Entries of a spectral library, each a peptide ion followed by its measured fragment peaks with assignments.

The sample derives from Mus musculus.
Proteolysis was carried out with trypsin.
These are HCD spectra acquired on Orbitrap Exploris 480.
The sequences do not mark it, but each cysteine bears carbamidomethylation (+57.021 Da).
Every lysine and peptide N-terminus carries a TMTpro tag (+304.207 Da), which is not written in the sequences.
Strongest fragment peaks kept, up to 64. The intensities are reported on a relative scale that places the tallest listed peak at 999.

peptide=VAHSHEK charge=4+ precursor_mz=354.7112
102.055	211	immonium E
110.071	999	immonium H
115.052	23	?
118.062	17	?
119.065	20	?
120.069	33	?
152.082	23	?
166.061	33	?
167.093	21	?
167.585	53	?
179.093	58	?
181.108	41	int. AH-CO
188.648	163	?
192.077	34	?
194.647	26	?
197.103	111	int. HS-CO
203.103	30	?
207.088	36	int. HS-H2O
208.072	31	?
209.103	107	int. AH
225.098	222	int. HS
226.164	29	y1 2+
230.170	42	?
248.194	32	?
258.145	19	?
267.109	33	int. HE
270.163	99	?
281.680	23	y2-H2O 2+
285.010	31	?
285.120	24	?
292.695	17	?
296.135	44	int. AHS
304.210	22	?
305.214	469	whole tag
306.693	50	b3 2+
314.136	23	?
314.510	22	y5 3+
326.135	30	?
341.204	33	b4-H2O 2+
350.209	31	b4 2+
359.214	65	y3 2+
376.288	160	a1
388.288	51	?
393.725	18	y4-H2O 2+
395.735	47	?
402.730	57	y4 2+
404.283	395	b1
404.741	51	?
418.739	19	b5 2+
447.325	20	a2
451.320	261	y1
462.255	28	y5-H2O 2+
471.260	35	y5 2+
475.320	246	b2
506.778	27	y6 2+
562.353	34	y2-H2O
580.363	161	y2
584.384	34	a3
612.379	76	b3
671.416	30	a4
681.400	42	b4-H2O
699.411	68	b4
717.421	62	y3
804.453	42	y4
Match confidence: 0.99

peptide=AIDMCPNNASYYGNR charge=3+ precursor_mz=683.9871
104.053	231	immonium M
112.087	25	immonium R-NH3
115.087	37	?
116.017	57	?
136.076	136	immonium Y
149.074	25	?
158.092	47	y1-NH3
167.082	63	?
175.119	132	y1
184.108	57	int. PN-CO
212.103	161	int. PN
230.170	47	?
255.109	23	?
255.145	27	?
272.135	31	y2-NH3
281.124	31	?
298.151	28	?
305.214	42	whole tag
309.119	62	?
312.130	25	?
326.146	91	int. PNN
329.157	32	y3-NH3
346.183	82	y3
348.257	47	a1
359.204	30	?
376.251	208	b1
380.157	24	?
397.183	29	int. PNNA
406.262	31	?
461.340	23	a2
475.193	29	?
489.336	136	b2
492.221	48	y4-NH3
505.331	35	?
509.247	117	y4
603.359	69	?
604.363	999	b3
629.394	33	?
672.310	130	y5
707.408	65	a4
734.401	23	?
735.403	348	b4
752.430	23	?
759.342	307	y6
804.425	64	?
830.379	171	y7
862.451	36	?
867.439	142	a5
895.434	192	b5
910.369	24	?
927.397	37	y8-NH3
944.422	147	y8
1041.440	67	y9-NH3
1058.466	114	y9
1069.434	62	?
1121.466	28	?
1138.492	136	y10-NH3
1155.518	260	y10
1205.638	40	?
1206.637	86	?
1208.646	53	?
1209.647	84	?
1210.651	103	?
1211.654	144	?
Match confidence: 0.99

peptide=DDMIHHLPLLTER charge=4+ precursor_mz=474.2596
102.055	310	immonium E
104.053	49	immonium M
110.071	999	immonium H
116.071	33	?
158.092	57	y1-NH3
175.119	267	y1
183.149	93	int. LP-CO
197.128	47	?
203.102	74	int. TE-CO
211.144	41	int. LP
213.087	36	int. TE-H2O
217.064	61	?
223.155	63	int. IH-CO
230.170	35	?
231.098	89	int. TE
241.082	71	?
247.130	34	int. HH-CO
251.150	63	int. IH
259.092	46	?
269.124	35	?
275.125	54	int. HH
287.135	32	y2-NH3
304.161	83	y2
305.214	65	whole tag
322.241	40	?
336.223	33	?
348.256	51	?
361.183	27	?
364.719	29	y6 2+
370.198	39	?
376.251	158	?
384.686	51	?
388.183	29	y3-NH3
388.208	30	int. IHH
392.729	26	?
404.282	26	?
405.209	330	y3
418.298	41	?
420.241	63	b1
447.324	44	?
451.320	62	?
458.729	207	b5 2+
500.283	34	y4-H2O
513.262	133	?
518.293	339	y4
527.259	305	b6 2+
533.325	190	?
535.268	192	b2
560.410	30	?
569.803	51	?
583.801	135	b7 2+
588.404	145	?
631.377	117	y5
632.392	112	?
666.308	175	b3
671.441	129	?
689.453	73	?
728.429	76	y6
751.398	58	a4
779.392	327	b4
784.453	28	?
848.449	27	?
888.457	59	a5
916.452	388	b5
Match confidence: 0.99

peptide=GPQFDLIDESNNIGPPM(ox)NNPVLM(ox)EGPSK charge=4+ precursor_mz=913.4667
110.071	213	?
120.081	153	immonium F
155.082	106	int. GP
169.134	103	int. PV-CO
180.102	90	?
197.129	79	int. PV
229.118	81	int. DL
230.170	175	?
245.077	109	int. DE
263.103	148	int. FD
277.085	78	int. M(ox)E
294.177	136	?
305.214	141	whole tag
318.206	149	y3 2+
362.236	203	b1
388.288	85	?
425.225	331	?
433.273	85	?
451.320	411	y1
481.767	200	?
506.236	70	?
538.309	111	?
538.352	216	y2
561.332	81	?
570.235	160	int. PPM(ox)NN
587.348	438	b3
587.383	70	?
598.389	168	?
610.229	95	?
627.255	104	?
635.405	607	y3
692.373	98	?
692.425	677	y4
706.369	214	?
711.473	84	?
734.416	163	b4
760.389	71	?
803.459	95	y5-H2O
805.457	75	?
817.902	78	?
819.454	70	?
821.469	320	y5
826.500	89	?
849.443	999	b5
859.973	97	?
874.446	74	?
891.973	196	y14-CH4SO 2+
904.508	176	y6-CH4SO
920.484	320	?
923.973	86	y14 2+
934.534	70	a6
940.543	141	?
962.528	742	b6
968.505	172	y6
1014.497	100	?
1017.592	163	y7-CH4SO
1033.562	137	?
1034.562	137	?
1075.612	536	b7
1081.589	143	y7
1190.639	250	b8
1213.713	131	y9-CH4SO
1277.712	125	y9
1319.682	154	b9
Match confidence: 0.98

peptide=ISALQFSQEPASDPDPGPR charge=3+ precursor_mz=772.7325
101.071	124	immonium Q
105.066	20	?
120.081	270	immonium F
141.102	49	int. PA-CO
169.097	44	int. PA
175.119	13	y1
181.061	14	?
207.113	16	int. FS-CO
212.139	14	?
213.087	23	int. DP
216.098	55	int. SQ
230.170	13	?
235.108	21	int. FS
240.098	13	int. QE-H2O
241.082	28	?
242.150	27	int. LQ
252.134	13	int. PGP
255.145	22	y2-NH3
256.129	16	int. PAS
258.108	38	int. QE
269.161	13	?
272.171	12	y2
279.682	21	?
305.214	15	whole tag
312.166	13	y3-NH3
328.114	21	int. DPD
345.140	21	int. SQE
345.156	30	int. QFS-H2O
345.229	57	?
363.166	14	int. QFS
366.213	15	?
371.156	47	int. PASD
390.303	27	a1
409.219	75	y4-NH3
409.256	19	?
418.298	97	b1
426.246	999	y4
482.792	13	?
487.320	22	b2-H2O
504.740	12	y10 2+
505.330	78	b2
548.373	32	a3
558.357	36	b3-H2O
575.364	16	?
576.367	406	b3
583.236	27	int. PASDPD
638.325	209	y6
661.457	31	a4
689.451	295	b4
706.478	36	?
753.352	15	y7
789.515	34	a5
816.507	12	?
817.510	310	b5
840.384	36	y8
911.422	32	y9
936.584	15	a6
964.579	48	b6
1008.475	223	y10
1033.601	24	b7-H2O
1051.612	25	b7
1137.517	28	y11
1308.711	12	b9
1352.607	12	y13
Match confidence: 0.99